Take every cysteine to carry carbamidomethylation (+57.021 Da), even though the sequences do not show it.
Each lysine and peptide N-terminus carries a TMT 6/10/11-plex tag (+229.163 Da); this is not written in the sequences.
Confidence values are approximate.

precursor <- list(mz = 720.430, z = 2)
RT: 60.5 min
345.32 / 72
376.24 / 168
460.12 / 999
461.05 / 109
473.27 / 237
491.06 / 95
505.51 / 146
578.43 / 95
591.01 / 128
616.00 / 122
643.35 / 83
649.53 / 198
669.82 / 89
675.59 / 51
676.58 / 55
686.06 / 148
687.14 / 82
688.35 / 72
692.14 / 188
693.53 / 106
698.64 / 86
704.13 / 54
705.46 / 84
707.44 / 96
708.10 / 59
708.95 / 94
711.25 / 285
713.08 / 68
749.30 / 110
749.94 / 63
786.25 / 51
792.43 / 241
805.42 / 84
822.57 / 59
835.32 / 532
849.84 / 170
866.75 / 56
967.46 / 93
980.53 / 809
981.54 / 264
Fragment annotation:
460.12	b2
980.53	y7
711.25	p-H2O²⁺
981.54	y7 M+1
473.27	y2
376.24	y1
461.05	b2 M+1
967.46	b7
345.32	b1
Putative peptide: DDPPVTLPK
Conf.: probable
Modified residues: only the fixed ones; Formula: C60[13C]8H112N12[15N]2O19; Calculated mass: 1438.8437 Da; Share of listed intensity explained: 46%; Cleavages seen: 4 of 8; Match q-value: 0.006; Taxon: Mus musculus; Measured neutral mass: 1438.845 Da; Order not fixed by the main ion series: P3-L7

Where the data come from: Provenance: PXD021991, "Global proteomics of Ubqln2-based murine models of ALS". Species in the dataset: Homo sapiens and Mus musculus. Experimental condition: material: hippocampus; tmt channels: Ubqln2 knockout and wild type littermates mixed; method: TMT10-plex SPS-MS3, Orbitrap Fusion; fraction: 1. Proteins were digested with trypsin. The peptide ions were fragmented by CID. Fragment tolerance: 0.5 m/z.